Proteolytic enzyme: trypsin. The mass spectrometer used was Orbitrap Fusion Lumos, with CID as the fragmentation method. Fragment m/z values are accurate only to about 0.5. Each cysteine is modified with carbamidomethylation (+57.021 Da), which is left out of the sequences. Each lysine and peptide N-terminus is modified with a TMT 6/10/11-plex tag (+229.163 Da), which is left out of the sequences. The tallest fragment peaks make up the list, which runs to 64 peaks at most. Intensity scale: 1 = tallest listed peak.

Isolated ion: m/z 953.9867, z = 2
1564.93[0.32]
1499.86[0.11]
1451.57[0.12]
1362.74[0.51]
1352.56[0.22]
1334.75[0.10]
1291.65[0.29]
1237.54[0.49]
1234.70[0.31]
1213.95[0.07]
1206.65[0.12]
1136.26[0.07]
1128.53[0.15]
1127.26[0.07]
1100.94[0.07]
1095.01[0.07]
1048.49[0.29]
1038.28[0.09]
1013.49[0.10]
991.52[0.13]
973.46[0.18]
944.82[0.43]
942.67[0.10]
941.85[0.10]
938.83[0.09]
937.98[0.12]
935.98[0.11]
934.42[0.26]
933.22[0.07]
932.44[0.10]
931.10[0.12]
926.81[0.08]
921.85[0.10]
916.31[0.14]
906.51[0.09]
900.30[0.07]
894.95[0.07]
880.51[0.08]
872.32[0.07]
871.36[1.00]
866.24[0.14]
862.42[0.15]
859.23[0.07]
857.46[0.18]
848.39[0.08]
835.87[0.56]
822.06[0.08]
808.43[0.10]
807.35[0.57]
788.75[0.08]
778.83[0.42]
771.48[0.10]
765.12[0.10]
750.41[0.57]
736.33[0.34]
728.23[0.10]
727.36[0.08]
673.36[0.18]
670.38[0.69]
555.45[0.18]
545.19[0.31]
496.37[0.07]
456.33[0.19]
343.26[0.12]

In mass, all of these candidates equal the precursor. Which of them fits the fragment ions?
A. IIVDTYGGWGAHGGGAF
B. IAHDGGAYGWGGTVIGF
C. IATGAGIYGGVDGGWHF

Best fit: A
The number of matched b and y ions is 27 for A, 4 for B and 4 for C.

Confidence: 99%
Ion assignments: b1 (343.26), b2 (456.33), y6 (545.19), b3 (555.45), b4 (670.38), y8 (673.36), b12++ (750.41), b5 (771.48), b13++ (778.83), b14++ (807.35), b15++ (835.87), b16++ (871.36), a6 (906.51), y10 (916.31), b6 (934.42), precursor-H2O++ (944.82), y11 (973.46), b7 (991.52), b8 (1048.49), a9 (1206.65), b9 (1234.70), y13 (1237.54), b10 (1291.65), a11 (1334.75), y14 (1352.56), b11 (1362.74), y15 (1451.57), b12 (1499.86), y16 (1564.93)